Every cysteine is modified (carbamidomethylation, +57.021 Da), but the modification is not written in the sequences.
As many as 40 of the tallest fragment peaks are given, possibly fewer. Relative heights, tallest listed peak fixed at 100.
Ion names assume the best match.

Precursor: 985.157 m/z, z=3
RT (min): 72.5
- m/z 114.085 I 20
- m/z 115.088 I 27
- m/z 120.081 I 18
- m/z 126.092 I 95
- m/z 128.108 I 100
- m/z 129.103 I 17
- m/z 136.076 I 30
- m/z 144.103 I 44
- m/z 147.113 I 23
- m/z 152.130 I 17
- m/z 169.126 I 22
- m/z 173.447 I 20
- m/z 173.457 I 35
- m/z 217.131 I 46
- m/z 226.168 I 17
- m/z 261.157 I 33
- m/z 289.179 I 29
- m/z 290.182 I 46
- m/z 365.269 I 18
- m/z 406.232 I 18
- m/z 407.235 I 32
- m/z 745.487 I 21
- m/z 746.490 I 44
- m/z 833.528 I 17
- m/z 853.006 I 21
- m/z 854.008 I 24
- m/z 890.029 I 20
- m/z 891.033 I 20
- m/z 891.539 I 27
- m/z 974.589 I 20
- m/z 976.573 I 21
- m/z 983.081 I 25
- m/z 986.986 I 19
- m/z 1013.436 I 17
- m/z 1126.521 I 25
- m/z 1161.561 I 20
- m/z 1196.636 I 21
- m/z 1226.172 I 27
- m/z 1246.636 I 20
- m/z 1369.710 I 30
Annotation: 147.11 [y1 +K]; 261.16 [y2 +N]; 1161.56 [y10]; 1196.64 [b11]; 129.10 [y1-H2O]; 120.08 [imm F]
Potential peptides:
#1 KLDVDPAWASLPDDAVVANNDPEFINK: 60%
#2 something else: 40%
Observed mass: 2952.449 Da

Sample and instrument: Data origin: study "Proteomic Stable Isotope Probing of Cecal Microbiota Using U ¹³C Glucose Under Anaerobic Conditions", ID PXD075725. The digest was prepared with trypsin. For these measurements the instrument was Orbitrap Fusion Lumos and fragmentation was done by HCD.